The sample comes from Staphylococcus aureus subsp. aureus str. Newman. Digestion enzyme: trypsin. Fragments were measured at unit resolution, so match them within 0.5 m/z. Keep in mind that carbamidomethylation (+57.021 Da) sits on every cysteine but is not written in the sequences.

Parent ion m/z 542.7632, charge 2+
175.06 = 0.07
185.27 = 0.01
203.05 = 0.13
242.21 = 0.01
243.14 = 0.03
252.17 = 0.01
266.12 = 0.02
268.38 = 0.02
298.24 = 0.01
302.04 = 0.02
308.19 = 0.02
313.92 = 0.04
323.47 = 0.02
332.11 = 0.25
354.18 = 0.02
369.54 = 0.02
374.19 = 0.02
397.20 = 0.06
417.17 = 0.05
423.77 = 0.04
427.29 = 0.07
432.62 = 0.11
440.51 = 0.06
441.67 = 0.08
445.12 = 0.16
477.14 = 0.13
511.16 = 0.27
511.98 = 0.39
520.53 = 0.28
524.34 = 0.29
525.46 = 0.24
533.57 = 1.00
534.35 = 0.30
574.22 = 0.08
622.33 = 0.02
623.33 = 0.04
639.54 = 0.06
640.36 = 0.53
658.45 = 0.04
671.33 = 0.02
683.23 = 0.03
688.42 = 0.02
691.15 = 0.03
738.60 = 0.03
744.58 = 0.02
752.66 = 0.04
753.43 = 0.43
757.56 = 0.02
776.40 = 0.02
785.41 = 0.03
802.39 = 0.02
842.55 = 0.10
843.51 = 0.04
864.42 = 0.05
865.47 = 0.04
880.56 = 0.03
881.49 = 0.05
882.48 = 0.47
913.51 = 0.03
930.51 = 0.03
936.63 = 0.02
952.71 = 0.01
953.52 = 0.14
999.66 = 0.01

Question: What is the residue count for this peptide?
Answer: A total of 9 residues.

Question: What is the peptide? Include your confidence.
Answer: MAELENNQK(+8.01)
Estimated confidence: 99%

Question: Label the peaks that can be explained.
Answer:
175.06,a2
203.05,b2
332.11,b3
397.20,y3
417.17,a4
427.29,b4-18
432.62,y7-18^2+
441.67,y7^2+
445.12,b4
477.14,y8^2+
511.16,y4
533.57,parent-18^2+
574.22,b5
622.33,y5-18
623.33,y5-17
640.36,y5
671.33,b6-17
688.42,b6
753.43,y6
785.41,b7-17
802.39,b7
864.42,y7-18
882.48,y7
930.51,b8
953.52,y8

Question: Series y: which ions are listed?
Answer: y3, y4, y5, y6, y7 and y8.